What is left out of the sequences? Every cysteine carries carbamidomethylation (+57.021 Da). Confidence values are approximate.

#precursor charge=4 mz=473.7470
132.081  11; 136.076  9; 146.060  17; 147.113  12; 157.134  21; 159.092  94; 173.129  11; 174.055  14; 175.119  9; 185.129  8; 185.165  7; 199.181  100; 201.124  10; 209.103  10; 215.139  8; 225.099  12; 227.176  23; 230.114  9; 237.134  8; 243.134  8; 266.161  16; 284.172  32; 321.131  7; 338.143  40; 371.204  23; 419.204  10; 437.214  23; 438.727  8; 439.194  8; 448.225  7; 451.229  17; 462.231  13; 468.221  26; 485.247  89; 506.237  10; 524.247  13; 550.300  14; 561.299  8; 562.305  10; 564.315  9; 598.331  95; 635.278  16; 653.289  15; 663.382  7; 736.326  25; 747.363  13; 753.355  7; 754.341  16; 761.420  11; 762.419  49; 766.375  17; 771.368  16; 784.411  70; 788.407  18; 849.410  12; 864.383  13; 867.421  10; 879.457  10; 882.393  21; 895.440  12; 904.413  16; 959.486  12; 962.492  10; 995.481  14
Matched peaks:
199.181  a2
598.331  y5
159.092  immonium W
485.247  y4
784.411  y6
338.143  int. EAH
284.172  y2
468.221  y4-NH3
437.214  int. EAHV
371.204  y3
227.176  b2
451.229  int. IEAH
266.161  y2-H2O
147.113  y1
225.099  int. SH
895.440  y7-NH3
962.492  b9-H2O
209.103  int. AH
879.457  b8
564.315  b5
230.114  int. TQ
243.134  int. IE
237.134  int. HV
215.139  int. IE-CO
448.225  y7-NH3^2+
663.382  b6
Leading candidate: LIEAHVSETQWINSHK (99%)
Backbone bonds with an ion: 10 of 15; Protein: ABC uptake transporter, substrate-binding protein (NVIE_028050, A0A060HUG7); Location: 252-267; Organism: Nitrososphaera viennensis; Precursor neutral mass: 1890.959 Da

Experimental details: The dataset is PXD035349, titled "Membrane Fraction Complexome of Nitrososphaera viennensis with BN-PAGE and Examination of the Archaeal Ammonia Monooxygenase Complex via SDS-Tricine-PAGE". Species sampled: Nitrososphaera viennensis EN76. The sample: strain: EN76; material: membrane fraction; medium: freshwater medium with ammonium chloride and pyruvate; setting: continuous bioreactor culture; extract: n-dodecyl-beta-D-maltoside solubilised membrane proteins, gel bands. The protease here was trypsin. The spectra were recorded on Q Exactive HF. Where isotope peaks gave a fragment's charge, it was converted to its singly charged m/z.